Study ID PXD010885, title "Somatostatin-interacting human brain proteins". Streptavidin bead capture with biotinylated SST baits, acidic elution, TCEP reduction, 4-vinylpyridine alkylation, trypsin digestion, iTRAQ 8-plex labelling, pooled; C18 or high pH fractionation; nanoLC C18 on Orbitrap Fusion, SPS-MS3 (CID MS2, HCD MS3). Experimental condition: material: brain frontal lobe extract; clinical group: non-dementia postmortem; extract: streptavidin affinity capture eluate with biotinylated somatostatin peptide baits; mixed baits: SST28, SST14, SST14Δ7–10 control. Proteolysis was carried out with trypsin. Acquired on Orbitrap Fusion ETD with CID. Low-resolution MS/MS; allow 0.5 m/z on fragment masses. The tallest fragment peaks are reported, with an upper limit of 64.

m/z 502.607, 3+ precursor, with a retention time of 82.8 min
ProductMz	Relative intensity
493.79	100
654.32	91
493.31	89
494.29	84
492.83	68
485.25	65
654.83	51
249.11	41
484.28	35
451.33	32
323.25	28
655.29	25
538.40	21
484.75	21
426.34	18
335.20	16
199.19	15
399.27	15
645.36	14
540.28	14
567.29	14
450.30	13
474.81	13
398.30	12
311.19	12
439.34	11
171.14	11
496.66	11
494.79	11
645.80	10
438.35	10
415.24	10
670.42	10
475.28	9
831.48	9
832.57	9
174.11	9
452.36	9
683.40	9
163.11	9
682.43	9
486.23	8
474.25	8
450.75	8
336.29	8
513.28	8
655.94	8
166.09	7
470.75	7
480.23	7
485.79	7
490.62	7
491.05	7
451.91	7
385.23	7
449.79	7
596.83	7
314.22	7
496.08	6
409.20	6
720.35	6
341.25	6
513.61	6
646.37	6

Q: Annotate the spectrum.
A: {"y1 +K(+304.21)": 451.33, "y2 +S": 538.40, "y5^2 +HMA": 439.34, "y6^2 +A": 474.81, "y8^2 +LM": 596.83, "y9^2 +D": 654.32, "b2 +VV": 199.19, "b3 +D": 314.22, "b9^2": 484.75, "b4-18": 409.20, "a2": 171.14, "y7^2 or b5-18": 540.28, "parent-18^3": 496.66}

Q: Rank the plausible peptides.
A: VVDLMAHMASK(+304.21) 0.99